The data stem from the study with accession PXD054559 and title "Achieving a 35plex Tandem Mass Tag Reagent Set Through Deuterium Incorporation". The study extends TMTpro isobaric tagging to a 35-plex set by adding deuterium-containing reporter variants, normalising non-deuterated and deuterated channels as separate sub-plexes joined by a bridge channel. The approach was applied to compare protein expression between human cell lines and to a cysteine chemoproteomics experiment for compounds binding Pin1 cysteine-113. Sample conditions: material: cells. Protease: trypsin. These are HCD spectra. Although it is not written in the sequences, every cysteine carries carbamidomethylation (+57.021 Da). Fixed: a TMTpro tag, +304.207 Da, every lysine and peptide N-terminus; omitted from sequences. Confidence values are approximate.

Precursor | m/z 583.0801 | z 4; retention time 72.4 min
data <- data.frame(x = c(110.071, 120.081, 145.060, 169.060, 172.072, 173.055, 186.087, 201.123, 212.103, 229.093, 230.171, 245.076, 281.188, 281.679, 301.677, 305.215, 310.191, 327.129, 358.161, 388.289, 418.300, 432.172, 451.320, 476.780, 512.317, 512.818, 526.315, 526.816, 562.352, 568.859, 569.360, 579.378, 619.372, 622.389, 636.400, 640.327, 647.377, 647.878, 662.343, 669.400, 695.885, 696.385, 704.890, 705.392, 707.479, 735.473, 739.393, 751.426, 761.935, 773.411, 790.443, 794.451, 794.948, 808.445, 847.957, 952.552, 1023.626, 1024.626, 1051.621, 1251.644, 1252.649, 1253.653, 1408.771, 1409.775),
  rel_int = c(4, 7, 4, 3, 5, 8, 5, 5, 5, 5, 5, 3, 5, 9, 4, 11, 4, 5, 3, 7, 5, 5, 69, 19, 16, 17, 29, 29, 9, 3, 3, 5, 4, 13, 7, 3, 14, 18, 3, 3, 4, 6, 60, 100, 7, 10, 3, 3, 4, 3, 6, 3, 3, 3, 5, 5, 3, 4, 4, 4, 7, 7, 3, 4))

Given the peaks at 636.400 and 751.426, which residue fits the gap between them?
The residue matching the gap of 115.026 is aspartate (D), residue mass 115.027.

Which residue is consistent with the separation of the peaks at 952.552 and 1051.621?
Delta = 99.069; match: valine (V) (residue mass 99.068).

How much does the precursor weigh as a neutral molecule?
A neutral mass of 2328.291 Da follows from (m/z − 1.00728) × 4.

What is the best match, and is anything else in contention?
RYTLNVLEDLGDGQK
Confidence: 0.99

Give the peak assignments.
[(705.392, "b9++ 13C"), (451.320, "y1"), (704.890, "b9++"), (526.816, "b6++ 13C"), (526.315, "b6++"), (476.780, "b5++"), (647.878, "b8++ 13C"), (647.377, "b8++"), (305.215, "intact tag"), (281.679, "y2-NH3++"), (562.352, "y2-NH3"), (173.055, "internal-GD"), (636.400, "y3"), (790.443, "y5-H2O"), (696.385, "b9-H2O++ 13C"), (579.378, "y2"), (186.087, "internal-GQ"), (952.552, "b5"), (619.372, "y3-NH3"), (1409.775, "b9 13C"), (145.060, "internal-GD-CO"), (695.885, "b9-H2O++"), (310.191, "y3-NH3++"), (1051.621, "b6"), (751.426, "y4"), (808.445, "y5"), (1023.626, "a6"), (1408.771, "b9"), (245.076, "internal-ED"), (358.161, "internal-LED")]

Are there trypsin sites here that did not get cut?
1 found, after R1.

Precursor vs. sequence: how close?
Calc. m/z 583.0806, error -0.9 ppm.

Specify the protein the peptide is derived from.
Plastin-3 (PLS3, P13797), residues 504 to 518.